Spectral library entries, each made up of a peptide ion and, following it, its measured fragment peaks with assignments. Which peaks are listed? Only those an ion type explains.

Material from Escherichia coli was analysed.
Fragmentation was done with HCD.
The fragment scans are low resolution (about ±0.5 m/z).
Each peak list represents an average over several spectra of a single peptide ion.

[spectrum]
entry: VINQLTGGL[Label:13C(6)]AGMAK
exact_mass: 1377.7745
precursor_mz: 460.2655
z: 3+
 Peak m/z      Int. assignment
=============================
   327.22       451 b3 or y7^2+
   455.27       660        b4
   456.24       178 b4 isotope
   596.44       235        y6
   653.40       365        y7
   710.43       999        y8
   711.41       329 y8 isotope
   811.46       530        y9
   812.44       185 y9 isotope
Confidence: 99%

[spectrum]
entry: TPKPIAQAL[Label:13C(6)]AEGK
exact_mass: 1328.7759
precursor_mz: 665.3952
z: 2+
 Peak m/z      Int. assignment
=============================
   204.21       119        y2
   309.24        51    b3-H2O
   315.20       106    y3-H2O
   327.29       156        b3
   333.26       275        y3
   404.29       140        y4
   407.30        49    b4-NH3
   499.46       132    b10^2+
   502.52        64    y10^2+
   523.40        63        y5
   566.53       807    y11^2+
   594.40       171        y6
   615.03       151    y12^2+
   656.71       136 precursor-H2O^2+
   722.57        56        y7
   793.53       159        y8
   906.65        54        y9
   997.62       999       b10
   998.61       318 b10 isotope
  1003.66       923       y10
  1004.65       358 y10 isotope
  1126.70        65       b11
  1131.71       218       y11
  1132.79        65 y11 isotope
Confidence: 99%